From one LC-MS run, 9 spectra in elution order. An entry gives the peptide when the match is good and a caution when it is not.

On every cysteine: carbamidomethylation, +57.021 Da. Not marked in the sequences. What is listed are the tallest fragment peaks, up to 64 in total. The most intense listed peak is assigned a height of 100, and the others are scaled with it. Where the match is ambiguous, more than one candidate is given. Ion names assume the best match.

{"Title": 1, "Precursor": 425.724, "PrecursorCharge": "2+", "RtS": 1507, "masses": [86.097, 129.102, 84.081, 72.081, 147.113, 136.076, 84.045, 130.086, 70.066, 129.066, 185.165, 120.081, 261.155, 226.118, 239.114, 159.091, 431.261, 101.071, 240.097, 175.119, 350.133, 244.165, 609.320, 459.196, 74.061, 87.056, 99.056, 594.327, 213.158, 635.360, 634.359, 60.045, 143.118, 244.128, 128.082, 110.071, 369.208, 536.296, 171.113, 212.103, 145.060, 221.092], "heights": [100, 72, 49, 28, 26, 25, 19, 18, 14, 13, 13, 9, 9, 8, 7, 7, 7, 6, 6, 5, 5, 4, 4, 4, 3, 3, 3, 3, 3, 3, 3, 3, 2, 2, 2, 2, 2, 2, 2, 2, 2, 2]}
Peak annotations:
| m/z | ion |
|---|---|
| 147.113 | y1+ +K |
| 261.155 | y2+ +N |
| 431.261 | y4+ +GL |
| 594.327 | y5+ +Y |
| 129.102 | y1-H2O+ |
| 130.086 | y1-NH3+ |
| 244.128 | y2-NH3+ |
| 239.114 | b2-H2O+ |
| 240.097 | b2-NH3+ |
| 459.196 | b4-H2O+ |
| 101.071 | a1+ |
| 143.118 | internal GL-CO |
| 171.113 | internal GL |
| 221.092 | internal YG |
| 84.045 | immonium Q-NH3 |
| 84.081 | immonium K-NH3 |
| 86.097 | immonium L/I |
| 87.056 | immonium N |
| 136.076 | immonium Y |
Leading candidate: QQYGLNK (85%)
Stretches of unproven order: G4-L5

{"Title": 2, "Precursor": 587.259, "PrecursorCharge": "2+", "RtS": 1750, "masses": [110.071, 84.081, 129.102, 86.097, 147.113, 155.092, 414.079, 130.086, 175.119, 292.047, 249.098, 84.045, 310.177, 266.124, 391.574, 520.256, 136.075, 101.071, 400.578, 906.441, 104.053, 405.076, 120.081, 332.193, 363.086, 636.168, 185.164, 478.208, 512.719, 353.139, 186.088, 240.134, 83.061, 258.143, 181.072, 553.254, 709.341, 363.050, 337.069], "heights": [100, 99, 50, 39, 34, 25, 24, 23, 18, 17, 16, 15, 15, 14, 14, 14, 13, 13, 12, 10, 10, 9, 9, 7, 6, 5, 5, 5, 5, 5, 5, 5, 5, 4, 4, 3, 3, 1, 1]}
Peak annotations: no ion series assigned
Leading candidate: not identified

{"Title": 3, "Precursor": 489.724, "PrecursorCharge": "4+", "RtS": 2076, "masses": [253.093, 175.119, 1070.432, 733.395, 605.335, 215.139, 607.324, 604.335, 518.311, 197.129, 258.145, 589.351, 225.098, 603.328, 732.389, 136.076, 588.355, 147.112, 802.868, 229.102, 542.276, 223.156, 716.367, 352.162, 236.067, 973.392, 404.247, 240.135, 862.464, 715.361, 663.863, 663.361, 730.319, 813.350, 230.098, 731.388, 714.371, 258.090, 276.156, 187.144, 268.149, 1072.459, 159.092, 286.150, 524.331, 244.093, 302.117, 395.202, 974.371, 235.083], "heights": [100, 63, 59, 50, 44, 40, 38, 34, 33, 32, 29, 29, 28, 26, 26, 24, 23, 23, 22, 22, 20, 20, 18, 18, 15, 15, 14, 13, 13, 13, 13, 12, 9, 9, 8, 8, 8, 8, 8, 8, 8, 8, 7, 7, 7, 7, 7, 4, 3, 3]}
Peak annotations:
| m/z | ion |
|---|---|
| 147.112 | y1+ +K |
| 276.156 | y2+ +E |
| 404.247 | y3+ +K |
| 268.149 | y4++ +M |
| 802.868 | y12++ |
| 352.162 | b3+ +VDH |
| 258.145 | y2-H2O+ |
| 159.092 | immonium W |
Leading candidate: VDHPCWERPEDMKEK (90%)
Stretches of unproven order: V1-H3, P4-D11

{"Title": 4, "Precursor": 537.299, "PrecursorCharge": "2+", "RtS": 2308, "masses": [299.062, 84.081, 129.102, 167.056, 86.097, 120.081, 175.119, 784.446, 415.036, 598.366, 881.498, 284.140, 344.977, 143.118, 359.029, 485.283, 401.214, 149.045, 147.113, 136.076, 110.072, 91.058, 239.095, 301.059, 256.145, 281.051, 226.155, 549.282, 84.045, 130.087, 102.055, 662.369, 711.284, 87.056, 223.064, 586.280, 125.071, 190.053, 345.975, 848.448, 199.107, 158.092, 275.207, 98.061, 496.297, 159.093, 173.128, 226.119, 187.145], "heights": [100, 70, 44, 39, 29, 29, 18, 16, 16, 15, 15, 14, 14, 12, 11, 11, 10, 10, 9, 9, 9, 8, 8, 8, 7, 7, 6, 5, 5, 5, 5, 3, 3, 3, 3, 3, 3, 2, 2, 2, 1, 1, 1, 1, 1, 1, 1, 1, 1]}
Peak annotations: no ion series assigned
Leading candidate: none found

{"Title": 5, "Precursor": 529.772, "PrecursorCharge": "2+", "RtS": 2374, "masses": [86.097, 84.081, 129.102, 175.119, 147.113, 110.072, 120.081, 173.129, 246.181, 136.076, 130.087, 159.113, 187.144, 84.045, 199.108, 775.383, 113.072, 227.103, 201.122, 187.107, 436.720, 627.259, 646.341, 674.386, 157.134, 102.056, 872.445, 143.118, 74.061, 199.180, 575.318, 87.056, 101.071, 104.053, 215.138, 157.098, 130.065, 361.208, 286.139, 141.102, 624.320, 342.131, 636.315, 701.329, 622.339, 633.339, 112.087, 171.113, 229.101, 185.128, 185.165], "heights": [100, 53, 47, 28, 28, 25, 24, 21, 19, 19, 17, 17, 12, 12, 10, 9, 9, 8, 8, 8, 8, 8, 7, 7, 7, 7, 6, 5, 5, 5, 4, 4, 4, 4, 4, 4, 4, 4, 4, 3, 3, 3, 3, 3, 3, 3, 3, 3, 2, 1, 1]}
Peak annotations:
| m/z | ion |
|---|---|
| 147.113 | y1+ +K |
| 246.181 | y2+ +V |
| 361.208 | y3+ +D |
| 646.341 | y5+ +RE |
| 129.102 | y1-H2O+ |
| 130.087 | y1-NH3+ |
| 775.383 | y6-H2O+ |
| 84.045 | immonium E-H2O |
| 84.081 | immonium K-NH3 |
| 102.056 | immonium E |
| 104.053 | immonium M |
| 110.072 | immonium H |
| 112.087 | immonium R-NH3 |
Leading candidate: KHM[Oxidation]REDVK (60%)

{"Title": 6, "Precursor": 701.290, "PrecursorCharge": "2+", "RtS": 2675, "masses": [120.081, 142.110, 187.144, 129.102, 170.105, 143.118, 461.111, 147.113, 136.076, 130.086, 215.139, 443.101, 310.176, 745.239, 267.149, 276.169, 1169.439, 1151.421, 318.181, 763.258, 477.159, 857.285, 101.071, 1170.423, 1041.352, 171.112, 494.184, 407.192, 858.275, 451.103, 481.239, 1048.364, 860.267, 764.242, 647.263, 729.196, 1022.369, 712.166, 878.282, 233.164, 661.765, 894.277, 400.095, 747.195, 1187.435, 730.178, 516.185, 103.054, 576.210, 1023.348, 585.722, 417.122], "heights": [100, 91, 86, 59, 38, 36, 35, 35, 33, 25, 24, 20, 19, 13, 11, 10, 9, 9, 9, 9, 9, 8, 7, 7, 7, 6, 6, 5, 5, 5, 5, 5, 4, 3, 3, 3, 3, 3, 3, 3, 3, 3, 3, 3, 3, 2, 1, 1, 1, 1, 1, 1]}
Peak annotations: no ion series assigned
Leading candidate: unassigned

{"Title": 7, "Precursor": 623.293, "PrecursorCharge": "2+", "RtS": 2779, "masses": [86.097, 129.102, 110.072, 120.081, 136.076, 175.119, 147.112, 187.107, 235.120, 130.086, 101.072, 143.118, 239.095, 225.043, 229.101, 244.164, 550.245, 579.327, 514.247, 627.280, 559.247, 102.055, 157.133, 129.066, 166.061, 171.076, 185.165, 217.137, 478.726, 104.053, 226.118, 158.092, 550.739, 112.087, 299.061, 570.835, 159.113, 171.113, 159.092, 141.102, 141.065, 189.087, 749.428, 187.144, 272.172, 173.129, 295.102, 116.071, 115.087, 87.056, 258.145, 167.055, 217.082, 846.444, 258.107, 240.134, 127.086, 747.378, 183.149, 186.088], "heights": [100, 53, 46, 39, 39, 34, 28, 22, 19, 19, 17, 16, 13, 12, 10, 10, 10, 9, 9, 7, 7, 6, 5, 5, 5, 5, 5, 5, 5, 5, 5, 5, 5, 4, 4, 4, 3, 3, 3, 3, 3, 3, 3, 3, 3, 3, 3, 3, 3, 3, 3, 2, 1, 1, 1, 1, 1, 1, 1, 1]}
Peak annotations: no ion series assigned
Leading candidate: no peptide assigned

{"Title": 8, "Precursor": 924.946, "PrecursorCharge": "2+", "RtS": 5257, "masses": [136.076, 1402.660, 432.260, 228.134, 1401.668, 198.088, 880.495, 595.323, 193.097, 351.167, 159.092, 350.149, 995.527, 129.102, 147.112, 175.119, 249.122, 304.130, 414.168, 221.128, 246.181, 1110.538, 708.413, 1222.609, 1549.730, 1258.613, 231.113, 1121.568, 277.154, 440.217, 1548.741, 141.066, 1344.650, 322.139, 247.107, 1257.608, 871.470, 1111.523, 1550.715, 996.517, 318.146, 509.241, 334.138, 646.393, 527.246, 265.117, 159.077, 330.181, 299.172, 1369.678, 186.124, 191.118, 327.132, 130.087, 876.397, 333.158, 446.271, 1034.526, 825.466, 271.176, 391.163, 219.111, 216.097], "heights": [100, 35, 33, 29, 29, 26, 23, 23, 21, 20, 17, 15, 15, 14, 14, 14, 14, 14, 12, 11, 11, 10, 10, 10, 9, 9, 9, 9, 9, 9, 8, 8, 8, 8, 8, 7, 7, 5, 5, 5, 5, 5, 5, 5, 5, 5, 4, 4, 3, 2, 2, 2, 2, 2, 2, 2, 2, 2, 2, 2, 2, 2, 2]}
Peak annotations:
| m/z | ion |
|---|---|
| 175.119 | y1+ +R |
| 1110.538 | y9+ |
| 995.527 | b9+ |
| 330.181 | b3-NH3+ |
| 304.130 | internal TGY-H2O |
| 322.139 | internal TGY |
| 136.076 | immonium Y |
Leading candidate: KAFTGYAKQYESNEGR (40%)

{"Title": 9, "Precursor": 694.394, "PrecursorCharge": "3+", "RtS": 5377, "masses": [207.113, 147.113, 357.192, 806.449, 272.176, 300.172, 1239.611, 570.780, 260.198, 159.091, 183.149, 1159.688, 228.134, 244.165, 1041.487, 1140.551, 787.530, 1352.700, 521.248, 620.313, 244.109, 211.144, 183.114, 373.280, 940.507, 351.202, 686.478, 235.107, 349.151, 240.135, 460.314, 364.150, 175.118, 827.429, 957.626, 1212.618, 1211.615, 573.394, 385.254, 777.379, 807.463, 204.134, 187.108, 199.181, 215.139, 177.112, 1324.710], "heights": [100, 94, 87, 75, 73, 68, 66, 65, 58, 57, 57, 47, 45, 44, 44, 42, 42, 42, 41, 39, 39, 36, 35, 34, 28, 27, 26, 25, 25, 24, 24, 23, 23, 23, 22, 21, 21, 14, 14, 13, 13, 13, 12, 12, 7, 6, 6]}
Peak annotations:
| m/z | ion |
|---|---|
| 147.113 | y1+ +K |
| 260.198 | y2+ +L |
| 373.280 | y3+ +L |
| 806.449 | y14++ |
| 300.172 | b2+ +IW |
| 357.192 | b3+ +G |
| 272.176 | a2+ |
| 159.091 | immonium W |
Leading candidate: IWGIPLLEDDRSDVVLLK (85%)
Stretches of unproven order: I1-W2, P5-V15

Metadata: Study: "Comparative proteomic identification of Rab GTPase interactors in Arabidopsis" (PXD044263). Sample source (organism): Arabidopsis thaliana. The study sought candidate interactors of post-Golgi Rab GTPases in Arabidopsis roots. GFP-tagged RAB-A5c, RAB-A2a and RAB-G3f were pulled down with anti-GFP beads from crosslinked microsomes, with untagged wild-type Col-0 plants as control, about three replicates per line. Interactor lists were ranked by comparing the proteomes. Enzyme: trypsin. MS instrument: Q Exactive.